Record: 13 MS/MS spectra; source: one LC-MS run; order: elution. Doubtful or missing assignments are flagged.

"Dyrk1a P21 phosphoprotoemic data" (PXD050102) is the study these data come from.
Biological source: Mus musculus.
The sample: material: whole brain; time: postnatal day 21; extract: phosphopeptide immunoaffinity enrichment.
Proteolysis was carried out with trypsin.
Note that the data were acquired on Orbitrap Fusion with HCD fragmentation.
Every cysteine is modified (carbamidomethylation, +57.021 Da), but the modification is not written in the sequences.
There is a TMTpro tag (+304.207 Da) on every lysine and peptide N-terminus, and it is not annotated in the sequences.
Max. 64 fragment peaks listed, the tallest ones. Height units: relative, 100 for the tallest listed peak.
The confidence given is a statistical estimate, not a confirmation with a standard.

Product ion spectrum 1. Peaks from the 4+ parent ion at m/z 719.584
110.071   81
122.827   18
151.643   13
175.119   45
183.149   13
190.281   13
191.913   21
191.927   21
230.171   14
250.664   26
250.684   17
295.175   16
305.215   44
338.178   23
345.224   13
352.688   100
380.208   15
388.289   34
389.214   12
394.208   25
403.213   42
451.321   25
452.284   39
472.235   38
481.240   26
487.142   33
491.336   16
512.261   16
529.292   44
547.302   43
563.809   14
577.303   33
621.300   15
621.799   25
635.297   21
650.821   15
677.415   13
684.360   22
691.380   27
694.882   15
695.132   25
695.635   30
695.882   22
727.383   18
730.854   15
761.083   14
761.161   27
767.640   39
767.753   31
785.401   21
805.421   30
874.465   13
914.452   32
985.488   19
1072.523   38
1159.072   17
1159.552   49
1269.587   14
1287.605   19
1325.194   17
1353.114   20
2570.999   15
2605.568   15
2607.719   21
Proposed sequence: unidentified
Precursor neutral mass: 2874.307 Da

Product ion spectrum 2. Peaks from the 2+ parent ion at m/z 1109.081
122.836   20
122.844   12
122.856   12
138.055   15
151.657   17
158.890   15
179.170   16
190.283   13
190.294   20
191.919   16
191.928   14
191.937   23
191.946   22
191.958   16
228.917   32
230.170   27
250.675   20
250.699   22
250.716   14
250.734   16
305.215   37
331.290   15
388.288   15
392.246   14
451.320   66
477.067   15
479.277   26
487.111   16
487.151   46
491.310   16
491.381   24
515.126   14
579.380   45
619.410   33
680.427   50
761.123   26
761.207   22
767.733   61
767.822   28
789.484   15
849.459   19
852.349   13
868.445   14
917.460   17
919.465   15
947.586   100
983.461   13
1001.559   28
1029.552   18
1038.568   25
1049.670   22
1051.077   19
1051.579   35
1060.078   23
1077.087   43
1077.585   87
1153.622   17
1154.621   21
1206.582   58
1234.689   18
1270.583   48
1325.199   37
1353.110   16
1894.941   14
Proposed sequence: M[Oxidation]SESLDTADPAVTGAK
Confidence: 0.90
Taxon: Mus musculus
Precursor neutral mass: 2216.147 Da
Interpreted peaks: cleaved tag at 305.215; y1 at 451.320; y3 at 579.380; y4 at 680.427; b5 at 868.445; b6-CH4SO at 919.465; y7 at 947.586; b6 at 983.461; precursor-CH4SO^2 at 1077.087; precursor-CH4SO^2 13C at 1077.585; b9-CH4SO at 1206.582; y10 at 1234.689; b9 at 1270.583

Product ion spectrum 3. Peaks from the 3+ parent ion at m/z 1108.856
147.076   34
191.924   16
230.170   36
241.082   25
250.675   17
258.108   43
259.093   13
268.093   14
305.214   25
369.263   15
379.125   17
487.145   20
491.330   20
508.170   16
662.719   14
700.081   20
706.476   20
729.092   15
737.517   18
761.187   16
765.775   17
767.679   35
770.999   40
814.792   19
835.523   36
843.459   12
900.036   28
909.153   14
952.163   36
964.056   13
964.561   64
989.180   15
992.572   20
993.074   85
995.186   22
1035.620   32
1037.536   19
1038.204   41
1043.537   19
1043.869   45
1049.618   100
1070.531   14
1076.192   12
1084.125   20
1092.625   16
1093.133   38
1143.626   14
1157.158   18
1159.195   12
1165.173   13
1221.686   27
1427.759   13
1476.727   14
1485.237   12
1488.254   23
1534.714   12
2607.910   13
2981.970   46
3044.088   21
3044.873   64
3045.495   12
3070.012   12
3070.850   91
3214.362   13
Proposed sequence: no reliable match
Precursor neutral mass: 3323.546 Da

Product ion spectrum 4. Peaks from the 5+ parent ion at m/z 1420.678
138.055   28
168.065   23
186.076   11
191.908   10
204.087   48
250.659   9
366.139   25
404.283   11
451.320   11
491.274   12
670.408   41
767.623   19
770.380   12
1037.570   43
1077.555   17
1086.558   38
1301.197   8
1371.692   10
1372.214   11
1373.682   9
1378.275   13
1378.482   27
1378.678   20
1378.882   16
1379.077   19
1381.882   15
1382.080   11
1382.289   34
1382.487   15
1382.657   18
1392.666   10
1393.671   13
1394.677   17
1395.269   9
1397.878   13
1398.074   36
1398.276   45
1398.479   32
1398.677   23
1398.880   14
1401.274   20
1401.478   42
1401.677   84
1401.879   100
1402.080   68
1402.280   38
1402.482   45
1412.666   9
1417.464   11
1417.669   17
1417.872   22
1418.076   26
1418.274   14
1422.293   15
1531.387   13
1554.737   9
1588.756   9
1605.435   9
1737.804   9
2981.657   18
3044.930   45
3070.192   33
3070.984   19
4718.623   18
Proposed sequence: no peptide assigned
Precursor neutral mass: 7098.354 Da

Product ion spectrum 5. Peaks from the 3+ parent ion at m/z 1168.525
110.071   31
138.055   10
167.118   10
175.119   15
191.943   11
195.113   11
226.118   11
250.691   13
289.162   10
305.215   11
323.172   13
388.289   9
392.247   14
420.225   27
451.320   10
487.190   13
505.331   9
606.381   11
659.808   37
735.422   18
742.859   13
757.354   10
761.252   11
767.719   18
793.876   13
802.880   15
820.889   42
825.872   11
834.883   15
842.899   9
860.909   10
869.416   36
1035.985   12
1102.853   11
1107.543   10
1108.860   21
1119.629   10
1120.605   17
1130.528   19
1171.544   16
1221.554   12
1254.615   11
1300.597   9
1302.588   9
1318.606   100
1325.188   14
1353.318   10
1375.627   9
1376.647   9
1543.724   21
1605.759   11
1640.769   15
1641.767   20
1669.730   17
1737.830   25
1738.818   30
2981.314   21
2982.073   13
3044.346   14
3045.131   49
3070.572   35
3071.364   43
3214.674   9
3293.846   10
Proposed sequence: SLTEM[Oxidation]SSDFGHSS[Phospho]PPPQPPSMNSLSSENR
Confidence: 0.85
Close rivals: SLTEM[Oxidation]SSDFGHS[Phospho]SPPPQPPSMNSLSSENR (prob. 0.10)
The fragments leave the site open.
Taxon: Mus musculus
Precursor neutral mass: 3502.553 Da
Interpreted peaks for the leading candidate: H immonium at 110.071; int. PP-CO at 167.118; y1 at 175.119; int. PP at 195.113; int. PQ at 226.118; y2 at 289.162; cleaved tag at 305.215; int. PPQ at 323.172; b1 at 392.247; int. PPPQ at 420.225; b2 at 505.331; b3 at 606.381; y12^2 at 659.808; b4 at 735.422; y15^2 at 820.889; b13-H3PO4^2 at 834.883; y16-NH3^2 at 860.909; y16^2 at 869.416; b8-CH4SO at 1107.543; b8 at 1171.544; y11 at 1221.554; b9-CH4SO at 1254.615; b9-H2O at 1300.597; b9 at 1318.606; b10 at 1375.627; y14 at 1543.724; y15 at 1640.769; y15 13C at 1641.767; y16 at 1737.830; b25-H2O at 2981.314

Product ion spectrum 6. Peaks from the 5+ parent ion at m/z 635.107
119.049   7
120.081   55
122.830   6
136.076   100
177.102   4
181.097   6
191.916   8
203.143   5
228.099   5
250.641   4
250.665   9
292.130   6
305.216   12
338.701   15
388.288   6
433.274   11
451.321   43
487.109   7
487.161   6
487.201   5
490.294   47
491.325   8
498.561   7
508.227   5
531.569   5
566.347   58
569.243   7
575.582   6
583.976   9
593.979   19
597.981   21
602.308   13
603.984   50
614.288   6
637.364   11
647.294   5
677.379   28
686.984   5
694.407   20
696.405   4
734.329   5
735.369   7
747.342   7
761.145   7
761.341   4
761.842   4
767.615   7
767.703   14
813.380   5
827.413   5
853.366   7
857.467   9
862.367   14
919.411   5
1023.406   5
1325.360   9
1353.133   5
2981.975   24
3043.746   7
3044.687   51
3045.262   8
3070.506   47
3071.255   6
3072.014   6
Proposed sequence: QTSEVSY[Phospho]HLEM[Oxidation]SFFEVYNEK
Confidence: 0.40
Close rivals: QT[Phospho]SEVSYHLEM[Oxidation]SFFEVYNEK (prob. 0.15)
The fragments leave the site open.
Precursor neutral mass: 3170.499 Da
Interpreted peaks for the leading candidate: F immonium at 120.081; Y immonium at 136.076; cleaved tag at 305.216; y3-H2O^2 at 338.701; b1 at 433.274; y1 at 451.321; y3-NH3 at 677.379; y3 at 694.407; y4 at 857.467

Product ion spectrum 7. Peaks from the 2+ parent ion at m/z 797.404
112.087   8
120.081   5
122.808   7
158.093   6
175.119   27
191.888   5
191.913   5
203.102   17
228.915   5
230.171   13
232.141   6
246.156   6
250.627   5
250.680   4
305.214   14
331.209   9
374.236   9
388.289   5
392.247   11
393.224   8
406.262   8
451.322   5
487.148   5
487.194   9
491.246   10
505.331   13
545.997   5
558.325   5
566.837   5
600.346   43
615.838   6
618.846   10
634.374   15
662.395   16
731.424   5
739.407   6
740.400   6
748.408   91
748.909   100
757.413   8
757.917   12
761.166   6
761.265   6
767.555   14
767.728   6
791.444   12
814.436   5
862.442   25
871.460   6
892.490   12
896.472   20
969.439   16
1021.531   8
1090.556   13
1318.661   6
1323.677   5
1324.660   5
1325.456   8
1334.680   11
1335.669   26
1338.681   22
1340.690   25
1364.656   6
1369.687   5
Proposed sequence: TIDFDS[Phospho]LSVGR
Confidence: 0.35
Close rivals: TIDFDSLS[Phospho]VGR (prob. 0.35)
The fragments leave the site open.
Precursor neutral mass: 1592.793 Da
Interpreted peaks for the leading candidate: R-NH3 immonium at 112.087; F immonium at 120.081; y1-NH3 at 158.093; y1 at 175.119; y2 at 232.141; cleaved tag at 305.214; y3 at 331.209; b1 at 406.262; y6-H3PO4 at 600.346; b3 at 634.374; precursor-H3PO4^2 at 748.408; precursor-H3PO4^2 13C at 748.909; y8-H3PO4 at 862.442; b5 at 896.472; y10-H3PO4 at 1090.556

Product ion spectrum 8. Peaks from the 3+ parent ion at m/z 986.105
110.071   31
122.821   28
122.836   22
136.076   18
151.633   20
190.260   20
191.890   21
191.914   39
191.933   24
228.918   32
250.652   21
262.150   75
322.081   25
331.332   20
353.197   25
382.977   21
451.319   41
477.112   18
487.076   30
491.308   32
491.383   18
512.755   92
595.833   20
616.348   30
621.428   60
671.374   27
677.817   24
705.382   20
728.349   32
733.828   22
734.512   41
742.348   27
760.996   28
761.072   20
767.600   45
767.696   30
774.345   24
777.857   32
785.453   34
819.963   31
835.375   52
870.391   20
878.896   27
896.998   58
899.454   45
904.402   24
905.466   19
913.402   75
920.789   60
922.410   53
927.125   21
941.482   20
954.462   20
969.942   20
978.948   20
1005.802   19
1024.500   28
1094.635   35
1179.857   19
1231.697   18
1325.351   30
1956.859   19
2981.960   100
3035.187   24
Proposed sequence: no confident match
Precursor neutral mass: 2955.293 Da

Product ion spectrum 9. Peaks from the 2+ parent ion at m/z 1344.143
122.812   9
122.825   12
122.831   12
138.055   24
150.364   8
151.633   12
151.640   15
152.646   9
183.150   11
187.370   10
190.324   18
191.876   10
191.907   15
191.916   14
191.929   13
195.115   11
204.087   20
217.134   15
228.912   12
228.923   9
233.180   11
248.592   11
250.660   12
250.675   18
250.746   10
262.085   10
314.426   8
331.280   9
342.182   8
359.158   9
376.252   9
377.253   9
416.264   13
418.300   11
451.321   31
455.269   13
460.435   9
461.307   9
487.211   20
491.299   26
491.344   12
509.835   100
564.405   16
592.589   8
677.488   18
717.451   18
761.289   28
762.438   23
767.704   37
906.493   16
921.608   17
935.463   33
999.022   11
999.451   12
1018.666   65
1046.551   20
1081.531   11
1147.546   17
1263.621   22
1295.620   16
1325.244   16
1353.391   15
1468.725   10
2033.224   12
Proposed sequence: no peptide assigned
Precursor neutral mass: 2686.271 Da

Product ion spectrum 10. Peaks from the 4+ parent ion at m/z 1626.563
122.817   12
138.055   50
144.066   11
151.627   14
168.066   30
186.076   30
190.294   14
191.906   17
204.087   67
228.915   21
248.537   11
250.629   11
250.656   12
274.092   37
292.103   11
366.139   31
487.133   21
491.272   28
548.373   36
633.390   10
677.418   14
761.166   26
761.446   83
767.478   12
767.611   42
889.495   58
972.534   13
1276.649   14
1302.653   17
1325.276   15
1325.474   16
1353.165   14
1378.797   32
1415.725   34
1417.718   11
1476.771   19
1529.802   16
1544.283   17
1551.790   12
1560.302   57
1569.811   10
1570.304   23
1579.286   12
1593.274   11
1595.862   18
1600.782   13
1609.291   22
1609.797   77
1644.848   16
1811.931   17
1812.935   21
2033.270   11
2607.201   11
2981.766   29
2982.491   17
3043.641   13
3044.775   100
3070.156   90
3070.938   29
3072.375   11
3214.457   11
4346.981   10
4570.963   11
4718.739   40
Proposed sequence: unknown
Precursor neutral mass: 6502.223 Da

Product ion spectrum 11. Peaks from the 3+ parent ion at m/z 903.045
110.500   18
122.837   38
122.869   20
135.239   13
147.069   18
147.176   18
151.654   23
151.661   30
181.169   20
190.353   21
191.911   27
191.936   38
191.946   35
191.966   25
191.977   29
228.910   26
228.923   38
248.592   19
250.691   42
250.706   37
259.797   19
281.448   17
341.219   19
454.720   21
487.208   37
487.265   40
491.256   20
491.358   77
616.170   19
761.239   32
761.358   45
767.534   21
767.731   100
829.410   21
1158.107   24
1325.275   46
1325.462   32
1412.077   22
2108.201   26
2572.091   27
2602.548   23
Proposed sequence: not identified
Precursor neutral mass: 2706.113 Da

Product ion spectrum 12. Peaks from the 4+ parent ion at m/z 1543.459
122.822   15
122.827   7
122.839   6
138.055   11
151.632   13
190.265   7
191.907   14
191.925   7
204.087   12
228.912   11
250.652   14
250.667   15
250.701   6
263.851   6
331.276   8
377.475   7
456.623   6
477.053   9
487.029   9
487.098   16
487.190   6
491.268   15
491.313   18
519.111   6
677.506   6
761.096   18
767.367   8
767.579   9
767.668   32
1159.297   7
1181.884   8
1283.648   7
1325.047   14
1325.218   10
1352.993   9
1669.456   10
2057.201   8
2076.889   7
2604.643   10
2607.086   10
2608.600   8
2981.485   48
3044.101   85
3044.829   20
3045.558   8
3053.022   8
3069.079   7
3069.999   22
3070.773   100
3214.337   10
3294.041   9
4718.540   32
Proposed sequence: unassigned
Precursor neutral mass: 6169.807 Da

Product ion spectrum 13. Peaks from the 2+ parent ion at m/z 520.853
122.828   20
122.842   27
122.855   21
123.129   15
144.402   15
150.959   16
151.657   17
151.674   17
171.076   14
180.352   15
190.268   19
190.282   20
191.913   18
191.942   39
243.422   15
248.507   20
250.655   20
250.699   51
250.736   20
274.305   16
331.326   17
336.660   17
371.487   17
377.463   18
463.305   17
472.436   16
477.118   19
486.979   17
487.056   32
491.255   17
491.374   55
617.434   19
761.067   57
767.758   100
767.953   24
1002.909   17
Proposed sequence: unknown
Precursor neutral mass: 1039.691 Da